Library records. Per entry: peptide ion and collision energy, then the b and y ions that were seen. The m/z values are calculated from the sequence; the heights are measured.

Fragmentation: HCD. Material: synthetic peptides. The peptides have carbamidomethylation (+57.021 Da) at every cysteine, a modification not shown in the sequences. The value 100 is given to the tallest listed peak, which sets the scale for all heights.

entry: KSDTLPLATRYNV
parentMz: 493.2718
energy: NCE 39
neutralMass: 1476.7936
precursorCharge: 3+
masses: [118.086,216.134,232.129,273.150,321.676,331.161,432.209,464.261,467.261,542.311,545.293,551.294,642.346,652.341,680.865,723.378,755.430,826.467,836.462,933.515]
heights: [7.5,5.8,3.1,0.9,2.6,15.1,22.1,2.6,3.2,1.8,95.0,6.7,5.9,35.0,0.6,100.0,5.7,0.7,32.9,14.9]
ann: ["y1","b2","y2","b5++","b6++","b3","b4","b9++","y8++","b10++","b5","y4","b6","y5","b12++","y6","b7","b8","y7","y8"]

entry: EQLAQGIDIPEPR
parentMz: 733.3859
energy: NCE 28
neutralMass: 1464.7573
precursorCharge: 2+
masses: [175.119,258.108,272.172,371.193,498.267,611.351,726.378,896.484,968.505,1024.542,1095.579,1208.663]
heights: [32.4,43.1,57.6,33.3,81.2,18.2,34.3,100.0,37.3,52.1,52.1,27.0]
ann: ["y1","b2","y2","b3","y4","y5","y6","y8","b9","y9","y10","y11"]

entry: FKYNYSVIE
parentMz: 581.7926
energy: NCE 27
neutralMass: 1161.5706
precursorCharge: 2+
masses: [148.060,261.145,276.171,358.674,360.213,402.190,439.234,447.245,451.724,508.258,508.266,553.277,716.340,724.351,803.372,887.415,902.441,1015.509,1015.525]
heights: [62.7,70.3,6.0,0.4,1.6,4.2,2.2,2.0,3.6,1.2,1.2,3.4,8.9,0.6,14.4,0.8,100.0,27.4,27.4]
ann: ["y1","y2","b2","b5++","y3","b6++","b3","y4","b7++","y8++","b8++","b4","b5","y6","b6","y7","b7","y8","b8"]

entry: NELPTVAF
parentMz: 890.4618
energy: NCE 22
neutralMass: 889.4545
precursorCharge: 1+
masses: [244.093,336.192,357.177,437.239,454.230,534.292,555.277,647.376,654.346,725.383,776.419]
heights: [4.9,1.5,15.7,0.2,1.9,100.0,4.4,11.5,45.5,30.1,0.4]
ann: ["b2","y3","b3","y4","b4","y5","b5","y6","b6","b7","y7"]

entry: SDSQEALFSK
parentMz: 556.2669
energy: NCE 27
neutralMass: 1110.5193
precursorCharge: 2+
masses: [147.113,203.066,234.145,381.213,411.721,455.237,494.297,565.334,694.377,822.436,909.468]
heights: [51.3,82.8,56.8,57.8,13.3,43.6,18.3,73.8,100.0,32.5,67.5]
ann: ["y1","b2","y2","y3","y7++","y8++","y4","y5","y6","y7","y8"]

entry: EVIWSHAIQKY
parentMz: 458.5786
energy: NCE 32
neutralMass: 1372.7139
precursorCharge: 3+
masses: [182.081,229.118,310.176,380.211,423.727,438.235,516.767,528.282,551.319,573.309,622.356,759.415,846.447,1032.526]
heights: [59.8,13.3,100.0,44.5,35.9,10.0,50.6,6.6,13.6,8.8,27.7,22.6,33.7,5.2]
ann: ["y1","b2","y2","y6++","y7++","y3","y8++","b4","y4","y9++","y5","y6","y7","y8"]

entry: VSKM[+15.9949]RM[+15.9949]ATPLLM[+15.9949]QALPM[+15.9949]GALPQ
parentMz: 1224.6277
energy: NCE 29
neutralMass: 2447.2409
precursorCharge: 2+
masses: [147.076,244.129,357.213,485.272,618.339,729.360,768.391,803.909,836.412,842.444,860.451,937.459,1011.006,1046.525,1103.067,1147.596,1151.593,1260.680,1407.716,1511.796,1535.774,1606.811,1719.895]
heights: [7.9,86.3,19.3,1.6,1.7,100.0,5.3,14.6,6.8,9.8,23.6,23.1,4.0,25.5,62.1,9.4,7.8,11.6,7.5,4.5,4.7,8.3,54.2]
ann: ["y1","y2","y3","y5","b5","y7","b13++","b14++","b7","y8","b15++","b8","b18++","b19++","b20++","b10","b21++","b11","b12","y14","b13","b14","b15"]